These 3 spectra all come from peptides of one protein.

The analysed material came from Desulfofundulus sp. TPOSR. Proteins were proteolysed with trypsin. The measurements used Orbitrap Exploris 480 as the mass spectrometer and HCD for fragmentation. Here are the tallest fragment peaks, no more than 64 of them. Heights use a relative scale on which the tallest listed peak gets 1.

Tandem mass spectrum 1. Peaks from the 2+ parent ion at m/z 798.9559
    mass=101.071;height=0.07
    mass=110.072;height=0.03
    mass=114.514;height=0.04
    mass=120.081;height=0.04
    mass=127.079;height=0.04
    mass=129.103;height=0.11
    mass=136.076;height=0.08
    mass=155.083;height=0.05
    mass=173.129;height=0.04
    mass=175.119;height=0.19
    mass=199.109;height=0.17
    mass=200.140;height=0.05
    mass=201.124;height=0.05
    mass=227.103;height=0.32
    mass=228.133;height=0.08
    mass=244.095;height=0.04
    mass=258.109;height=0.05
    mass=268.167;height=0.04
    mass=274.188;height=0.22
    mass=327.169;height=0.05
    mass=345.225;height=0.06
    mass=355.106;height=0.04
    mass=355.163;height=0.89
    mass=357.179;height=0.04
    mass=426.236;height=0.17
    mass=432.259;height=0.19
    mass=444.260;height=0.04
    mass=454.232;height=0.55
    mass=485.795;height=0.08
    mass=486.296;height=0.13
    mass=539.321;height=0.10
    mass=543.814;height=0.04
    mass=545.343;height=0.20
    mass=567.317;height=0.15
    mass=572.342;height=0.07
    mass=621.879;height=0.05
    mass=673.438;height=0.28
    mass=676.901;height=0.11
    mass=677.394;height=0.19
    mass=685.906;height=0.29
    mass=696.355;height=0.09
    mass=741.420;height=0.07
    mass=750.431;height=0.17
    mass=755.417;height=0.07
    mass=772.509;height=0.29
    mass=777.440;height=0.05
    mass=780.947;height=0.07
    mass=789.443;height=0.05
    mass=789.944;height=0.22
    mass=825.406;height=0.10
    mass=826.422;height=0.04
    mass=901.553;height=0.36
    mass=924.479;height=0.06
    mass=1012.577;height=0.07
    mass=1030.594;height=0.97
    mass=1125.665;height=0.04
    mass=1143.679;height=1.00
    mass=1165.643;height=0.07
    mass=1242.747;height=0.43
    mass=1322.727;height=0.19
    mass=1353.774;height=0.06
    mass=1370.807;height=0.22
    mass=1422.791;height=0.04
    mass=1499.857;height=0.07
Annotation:
y(1)+ +R: 175.119
y(3)+ +GL: 345.225
y(4)+ +S: 432.259
y(5)+ +I: 545.343
y(6)+ +K: 673.438
y(7)+ +V: 772.509
y(8)+ +E: 901.553
y(9)+ +E: 1030.594
y(10)+ +I: 1143.679
y(10)++: 572.342
y(11)+ +V: 1242.747
y(11)++: 621.879
y(12)+ +Q: 1370.807
y(12)++: 685.906
y(13)+ +E: 1499.857
y(13)++: 750.431
b(2)+ +PE: 227.103
b(3)+ +Q: 355.163
b(4)+ +V: 454.232
b(5)+ +I: 567.317
b(6)+ +E: 696.355
b(7)+ +E: 825.406
b(8)+ +V: 924.479
b(10)+ +KI: 1165.643
b(13)+ +SGL: 1422.791
y(9)-H2O+: 1012.577
y(10)-H2O+: 1125.665
y(12)-NH3+: 1353.774
y(12)-H2O++: 676.901
y(12)-NH3++: 677.394
y(13)-H2O++: 741.420
a(2)+: 199.109
a(3)+: 327.169
a(4)+: 426.236
a(5)+: 539.321
p-H2O++: 789.944
internal IS-CO: 173.129
internal QV-CO: 200.140
internal IS: 201.124
internal QV: 228.133
internal EQ: 258.109
internal EQV: 357.179
immonium Q: 101.071
What it could be: {"PEQVIEEVKISGLR": "confident, 99%"}

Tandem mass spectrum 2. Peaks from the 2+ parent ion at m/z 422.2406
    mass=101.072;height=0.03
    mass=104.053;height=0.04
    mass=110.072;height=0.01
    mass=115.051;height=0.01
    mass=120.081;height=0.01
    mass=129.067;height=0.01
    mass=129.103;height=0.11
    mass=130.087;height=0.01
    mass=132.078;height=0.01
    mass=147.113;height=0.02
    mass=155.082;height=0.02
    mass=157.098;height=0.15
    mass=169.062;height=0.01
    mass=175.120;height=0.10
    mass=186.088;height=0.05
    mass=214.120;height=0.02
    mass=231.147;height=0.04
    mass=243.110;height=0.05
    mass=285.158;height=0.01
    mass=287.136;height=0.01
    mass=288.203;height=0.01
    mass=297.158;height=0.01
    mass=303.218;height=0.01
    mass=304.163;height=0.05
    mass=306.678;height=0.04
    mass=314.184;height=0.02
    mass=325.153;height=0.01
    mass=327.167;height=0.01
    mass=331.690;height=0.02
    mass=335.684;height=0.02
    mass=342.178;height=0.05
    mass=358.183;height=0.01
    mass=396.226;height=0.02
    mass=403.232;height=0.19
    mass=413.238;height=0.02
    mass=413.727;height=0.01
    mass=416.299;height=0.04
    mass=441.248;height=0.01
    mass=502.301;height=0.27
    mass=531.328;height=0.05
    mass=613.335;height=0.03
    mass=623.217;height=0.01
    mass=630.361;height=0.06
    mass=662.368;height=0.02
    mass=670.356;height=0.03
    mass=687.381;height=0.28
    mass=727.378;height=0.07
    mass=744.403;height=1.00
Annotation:
y(1)+ +R: 175.120
y(2)+ +E: 304.163
y(3)+ +V: 403.232
y(4)+ +V: 502.301
y(5)+ +Q: 630.361
y(6)+ +G: 687.381
y(7)+ +G: 744.403
b(2)+ +VG: 157.098
b(3)+ +G: 214.120
b(4)+ +Q: 342.178
b(5)+ +V: 441.248
y(2)-NH3+: 287.136
y(5)-NH3+: 613.335
y(5)-H2O++: 306.678
y(6)-NH3+: 670.356
y(6)-NH3++: 335.684
y(7)-NH3+: 727.378
b(4)-NH3+: 325.153
a(2)+: 129.103
a(4)+: 314.184
p-H2O++: 413.238
p-NH3++: 413.727
internal GG: 115.051
internal GQ: 186.088
internal GGQ: 243.110
internal GQV: 285.158
immonium Q: 101.072
What it could be: {"VGGQVVER": "confident, 99%"}

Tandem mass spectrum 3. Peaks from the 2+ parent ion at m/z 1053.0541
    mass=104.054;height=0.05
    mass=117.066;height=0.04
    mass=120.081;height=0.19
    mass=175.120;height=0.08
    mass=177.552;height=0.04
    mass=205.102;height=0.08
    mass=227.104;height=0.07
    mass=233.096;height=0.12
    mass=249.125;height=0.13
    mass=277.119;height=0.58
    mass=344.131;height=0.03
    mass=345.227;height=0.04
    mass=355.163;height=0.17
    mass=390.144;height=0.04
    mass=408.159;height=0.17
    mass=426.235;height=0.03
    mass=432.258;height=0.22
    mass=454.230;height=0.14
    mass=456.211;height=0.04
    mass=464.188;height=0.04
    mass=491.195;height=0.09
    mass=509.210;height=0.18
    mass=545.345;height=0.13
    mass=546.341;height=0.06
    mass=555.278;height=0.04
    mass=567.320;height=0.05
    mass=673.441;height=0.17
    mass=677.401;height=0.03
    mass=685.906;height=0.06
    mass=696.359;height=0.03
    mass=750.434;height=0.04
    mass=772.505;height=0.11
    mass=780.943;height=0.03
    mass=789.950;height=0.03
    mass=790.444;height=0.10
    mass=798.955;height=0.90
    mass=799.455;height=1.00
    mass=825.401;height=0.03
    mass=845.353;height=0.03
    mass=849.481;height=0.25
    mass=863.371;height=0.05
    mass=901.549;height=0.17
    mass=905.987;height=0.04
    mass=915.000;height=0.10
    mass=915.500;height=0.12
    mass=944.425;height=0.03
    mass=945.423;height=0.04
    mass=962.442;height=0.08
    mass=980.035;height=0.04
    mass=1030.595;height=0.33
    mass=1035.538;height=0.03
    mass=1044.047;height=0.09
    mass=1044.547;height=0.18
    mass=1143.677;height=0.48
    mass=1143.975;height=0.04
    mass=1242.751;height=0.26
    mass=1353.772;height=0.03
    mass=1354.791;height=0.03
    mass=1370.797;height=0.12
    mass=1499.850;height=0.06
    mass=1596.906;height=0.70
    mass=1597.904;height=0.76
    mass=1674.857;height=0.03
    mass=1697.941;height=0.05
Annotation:
y(1)+ +R: 175.120
y(3)+ +GL: 345.227
y(4)+ +S: 432.258
y(5)+ +I: 545.345
y(6)+ +K: 673.441
y(7)+ +V: 772.505
y(8)+ +E: 901.549
y(9)+ +E: 1030.595
y(10)+ +I: 1143.677
y(11)+ +V: 1242.751
y(12)+ +Q: 1370.797
y(12)++: 685.906
y(13)+ +E: 1499.850
y(13)++: 750.434
y(14)+ +P: 1596.906
y(14)++: 798.955
y(15)+ +T: 1697.941
y(15)++: 849.481
y(16)++ +M: 915.000
b(2)+ +FE: 277.119
b(3)+ +M: 408.159
b(4)+ +T: 509.210
b(7)+ +PEQ: 863.371
b(8)+ +V: 962.442
y(12)-NH3+: 1353.772
y(12)-NH3++: 677.401
y(14)-H2O++: 789.950
y(14)-NH3++: 790.444
y(16)-H2O++: 905.987
b(4)-H2O+: 491.195
b(7)-H2O+: 845.353
b(8)-H2O+: 944.425
a(2)+: 249.125
p-H2O++: 1044.047
p-NH3++: 1044.547
internal MT-CO: 205.102
internal PE: 227.104
internal MT: 233.096
internal PEQ: 355.163
internal PEQV: 454.230
internal TPEQ: 456.211
internal PEQVI: 567.320
internal PEQVIE: 696.359
immonium M: 104.054
immonium F: 120.081
y(14)++ M+1: 799.455
y(16)++ M+1: 915.500
y(14)+ M+1: 1597.904
What it could be: {"FEMTPEQVIEEVKISGLR": "confident, 99%"}

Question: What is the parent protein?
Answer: NADH-quinone oxidoreductase subunit F (SAMN02745219_03254, A0A1M6LVU7, Desulfofundulus thermosubterraneus).

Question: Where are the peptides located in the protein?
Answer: VGGQVVER (137-144), FEMTPEQVIEEVKISGLR (201-218), PEQVIEEVKISGLR (205-218).

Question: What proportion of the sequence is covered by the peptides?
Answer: A total of 26 of 650 residues (4%).